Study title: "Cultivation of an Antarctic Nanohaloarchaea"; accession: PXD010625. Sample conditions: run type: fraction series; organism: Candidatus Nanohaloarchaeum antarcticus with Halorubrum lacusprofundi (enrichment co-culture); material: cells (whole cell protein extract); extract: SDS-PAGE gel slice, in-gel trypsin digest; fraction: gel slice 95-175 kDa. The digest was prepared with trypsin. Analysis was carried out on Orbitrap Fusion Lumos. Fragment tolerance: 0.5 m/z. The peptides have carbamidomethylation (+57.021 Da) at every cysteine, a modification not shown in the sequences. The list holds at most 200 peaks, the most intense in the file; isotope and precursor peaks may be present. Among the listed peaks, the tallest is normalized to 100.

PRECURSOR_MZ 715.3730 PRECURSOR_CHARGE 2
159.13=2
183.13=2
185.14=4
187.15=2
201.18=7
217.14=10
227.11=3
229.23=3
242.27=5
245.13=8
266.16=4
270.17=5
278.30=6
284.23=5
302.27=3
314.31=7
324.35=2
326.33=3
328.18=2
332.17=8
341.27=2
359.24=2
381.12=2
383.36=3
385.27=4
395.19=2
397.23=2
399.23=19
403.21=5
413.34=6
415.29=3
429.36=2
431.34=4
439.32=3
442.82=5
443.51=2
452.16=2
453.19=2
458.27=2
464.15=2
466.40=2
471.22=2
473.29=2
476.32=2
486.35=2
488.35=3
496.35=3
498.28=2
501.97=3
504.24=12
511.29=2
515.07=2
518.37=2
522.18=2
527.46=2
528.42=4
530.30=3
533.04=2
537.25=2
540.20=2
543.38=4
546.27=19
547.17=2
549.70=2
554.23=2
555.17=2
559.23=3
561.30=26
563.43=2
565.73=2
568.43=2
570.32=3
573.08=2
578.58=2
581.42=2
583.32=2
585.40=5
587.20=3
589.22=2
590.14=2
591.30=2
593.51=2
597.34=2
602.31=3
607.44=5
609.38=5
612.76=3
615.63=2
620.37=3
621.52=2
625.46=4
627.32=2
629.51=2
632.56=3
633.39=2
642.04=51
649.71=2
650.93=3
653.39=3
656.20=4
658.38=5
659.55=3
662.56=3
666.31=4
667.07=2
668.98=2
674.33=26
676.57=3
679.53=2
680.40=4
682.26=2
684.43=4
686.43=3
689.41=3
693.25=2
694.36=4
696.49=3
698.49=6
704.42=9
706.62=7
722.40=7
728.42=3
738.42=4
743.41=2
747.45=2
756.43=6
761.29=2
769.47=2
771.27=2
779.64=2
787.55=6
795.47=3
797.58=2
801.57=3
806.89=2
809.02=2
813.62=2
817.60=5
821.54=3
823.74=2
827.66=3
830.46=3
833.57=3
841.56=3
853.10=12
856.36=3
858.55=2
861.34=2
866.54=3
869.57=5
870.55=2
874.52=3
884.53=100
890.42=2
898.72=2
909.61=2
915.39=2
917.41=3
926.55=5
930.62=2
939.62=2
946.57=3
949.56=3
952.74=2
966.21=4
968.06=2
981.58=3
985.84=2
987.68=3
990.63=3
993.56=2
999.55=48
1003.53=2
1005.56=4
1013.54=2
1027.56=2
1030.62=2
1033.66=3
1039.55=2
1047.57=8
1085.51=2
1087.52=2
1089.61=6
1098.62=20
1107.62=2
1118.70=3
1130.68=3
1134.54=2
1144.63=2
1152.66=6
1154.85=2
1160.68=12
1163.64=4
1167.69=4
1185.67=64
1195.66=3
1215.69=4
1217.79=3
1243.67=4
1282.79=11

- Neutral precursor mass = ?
  Neutral mass = 2 × (m/z − 1.00728) = 1428.731 Da.

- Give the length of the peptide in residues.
  Residue count: 13.

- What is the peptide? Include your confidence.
  1. FPSVDPILGPEMK (confidence 99%)

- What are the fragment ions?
  217.14 a2+, 227.11 b2-H2O+, 245.13 b2+, 332.17 b3+, 413.34 b4-H2O+, 431.34 b4+, 504.24 y4+, 546.27 b5+, 547.17 b5+ M+1, 561.30 y5+, 642.04 y12++, 674.33 y6+, 738.42 b7-H2O+, 756.43 b7+, 769.47 y7-H2O+, 787.55 y7+, 866.54 y8-H2O+, 869.57 b8+, 870.55 b8+ M+1, 884.53 y8+, 926.55 b9+, 981.58 y9-H2O+, 999.55 y9+, 1005.56 b10-H2O+, 1098.62 y10+, 1152.66 b11+, 1185.67 y11+, 1282.79 y12+

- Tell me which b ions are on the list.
  b2, b3, b4, b5, b7, b8, b9 and b11.